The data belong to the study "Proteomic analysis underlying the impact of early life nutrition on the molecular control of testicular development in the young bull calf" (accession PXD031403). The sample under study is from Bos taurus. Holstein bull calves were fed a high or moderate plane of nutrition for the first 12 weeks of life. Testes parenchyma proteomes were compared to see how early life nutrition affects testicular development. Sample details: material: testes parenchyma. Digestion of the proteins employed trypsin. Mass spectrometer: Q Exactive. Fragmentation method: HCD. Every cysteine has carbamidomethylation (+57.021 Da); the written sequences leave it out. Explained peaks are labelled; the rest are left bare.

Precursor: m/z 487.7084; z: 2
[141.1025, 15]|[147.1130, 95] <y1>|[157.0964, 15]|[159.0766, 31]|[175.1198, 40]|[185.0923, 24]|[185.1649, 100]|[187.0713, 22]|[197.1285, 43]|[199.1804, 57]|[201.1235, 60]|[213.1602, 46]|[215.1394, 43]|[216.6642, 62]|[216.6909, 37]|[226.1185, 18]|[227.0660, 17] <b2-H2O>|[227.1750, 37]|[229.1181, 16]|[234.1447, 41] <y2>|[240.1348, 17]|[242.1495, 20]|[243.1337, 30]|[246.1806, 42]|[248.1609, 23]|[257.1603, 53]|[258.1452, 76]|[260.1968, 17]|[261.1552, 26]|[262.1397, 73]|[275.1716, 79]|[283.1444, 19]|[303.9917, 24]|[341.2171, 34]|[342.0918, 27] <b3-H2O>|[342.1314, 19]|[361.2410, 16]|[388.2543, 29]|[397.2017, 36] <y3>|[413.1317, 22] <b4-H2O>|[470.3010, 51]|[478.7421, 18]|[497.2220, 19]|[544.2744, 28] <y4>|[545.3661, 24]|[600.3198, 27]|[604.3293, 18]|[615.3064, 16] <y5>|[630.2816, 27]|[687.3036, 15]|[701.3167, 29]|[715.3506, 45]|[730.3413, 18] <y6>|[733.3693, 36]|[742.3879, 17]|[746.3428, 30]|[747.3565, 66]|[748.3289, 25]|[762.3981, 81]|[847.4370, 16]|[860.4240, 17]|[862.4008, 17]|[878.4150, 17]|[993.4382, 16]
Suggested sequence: EDDAFYSK
How sure: 90%
Mods: none
Chemical formula: C43H59N9O17
Calculated mass: 973.4029 Da
Error: -0.7 ppm
Intensity explained: 14%
Cleavages seen: 6 of 7
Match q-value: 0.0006
Protein match: Nuclear pore complex protein Nup50 (NUP50, A0AAA9TU20)
Taxon: Bos taurus
Observed mass: 973.402 Da
Residues whose order the peaks leave open: E1-D2